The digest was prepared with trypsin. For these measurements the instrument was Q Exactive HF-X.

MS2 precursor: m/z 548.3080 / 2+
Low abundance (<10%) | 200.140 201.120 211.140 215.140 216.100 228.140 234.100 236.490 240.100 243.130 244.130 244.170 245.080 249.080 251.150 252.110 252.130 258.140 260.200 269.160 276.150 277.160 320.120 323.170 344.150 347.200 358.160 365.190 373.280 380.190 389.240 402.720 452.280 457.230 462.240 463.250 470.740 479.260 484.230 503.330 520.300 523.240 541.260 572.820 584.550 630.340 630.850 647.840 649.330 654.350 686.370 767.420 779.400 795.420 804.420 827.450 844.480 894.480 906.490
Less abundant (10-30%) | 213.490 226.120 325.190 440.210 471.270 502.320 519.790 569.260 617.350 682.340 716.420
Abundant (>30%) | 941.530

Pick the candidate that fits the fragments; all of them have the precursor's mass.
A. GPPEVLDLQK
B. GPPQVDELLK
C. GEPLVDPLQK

B; GPPQVDELLK. Matching b and y ions: 5 for A, 12 for B and 1 for C.

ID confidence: very strong, 99%
Matched peaks: internal-PQ at 226.12, b3+ at 252.13, y2+ at 260.20, internal-PPQ at 323.17, internal-DEL at 358.16, y3+ at 373.28, b4+ at 380.19, internal-PQVD at 440.21, internal-VDEL at 457.23, b5-NH3+ at 462.24, y8++ at 471.27, b5+ at 479.26, y4+ at 502.32, y9++ at 519.79, internal-PQVDE at 569.26, y5+ at 617.35, internal-PQVDEL at 682.34, y6+ at 716.42, y7-NH3+ at 827.45, y7+ at 844.48, y8+ at 941.53